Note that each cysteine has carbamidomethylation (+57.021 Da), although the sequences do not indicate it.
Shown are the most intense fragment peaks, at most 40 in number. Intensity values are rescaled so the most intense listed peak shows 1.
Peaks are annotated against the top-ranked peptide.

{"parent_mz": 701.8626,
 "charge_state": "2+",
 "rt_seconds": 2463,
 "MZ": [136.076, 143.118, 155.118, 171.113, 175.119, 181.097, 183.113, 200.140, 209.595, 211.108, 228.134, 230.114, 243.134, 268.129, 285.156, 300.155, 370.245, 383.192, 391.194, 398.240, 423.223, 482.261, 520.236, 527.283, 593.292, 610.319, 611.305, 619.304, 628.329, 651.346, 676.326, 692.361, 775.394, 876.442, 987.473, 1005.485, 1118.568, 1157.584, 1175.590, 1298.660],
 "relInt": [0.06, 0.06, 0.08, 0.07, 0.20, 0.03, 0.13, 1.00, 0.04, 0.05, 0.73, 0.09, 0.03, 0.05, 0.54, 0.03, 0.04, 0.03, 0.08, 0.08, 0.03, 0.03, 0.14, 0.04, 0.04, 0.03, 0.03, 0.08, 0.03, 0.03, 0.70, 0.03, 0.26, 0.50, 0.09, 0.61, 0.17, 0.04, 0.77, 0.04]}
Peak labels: 143.12 (int LG-CO) | 171.11 (int LG) | 175.12 (y1) | 200.14 (a2) | 211.11 (b2-NH3) | 228.13 (b2) | 243.13 (int LE) | 268.13 (b3-NH3) | 285.16 (b3) | 300.16 (int GLE) | 370.25 (a4) | 391.19 (y3) | 398.24 (b4) | 520.24 (y4) | 527.28 (b5) | 610.32 (b6-H2O) | 611.31 (b6-NH3) | 619.30 (y5) | 628.33 (b6) | 676.33 (y6) | 775.39 (y7) | 876.44 (y8) | 987.47 (y9-H2O) | 1005.49 (y9) | 1118.57 (y10) | 1157.58 (y11-H2O) | 1175.59 (y11)
Match: NLGLETVGVETDR - 0.99
Explained intensity: 91%; Cleavages seen: 10 of 12; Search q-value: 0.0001; Protein match: Dihydrolipoyl dehydrogenase (lpdA, P72740); Protein's organism: Synechocystis sp.; Observed mass: 1401.711 Da; Order not shown by the fragments: N1-L2, T11-D12

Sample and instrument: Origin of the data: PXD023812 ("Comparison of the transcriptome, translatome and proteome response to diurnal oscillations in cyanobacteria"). The sample was taken from Synechocystis sp. PCC 6803 substr. GT-I. Conditions of this sample: strain: PCC 6803 substrain GT-I; material: cells; medium: BG-11; setting: turbidostat photobioreactor, artificial day-night light regime, 7% CO2. Digestion: trypsin. For these measurements the instrument was Q Exactive HF and fragmentation was done by HCD.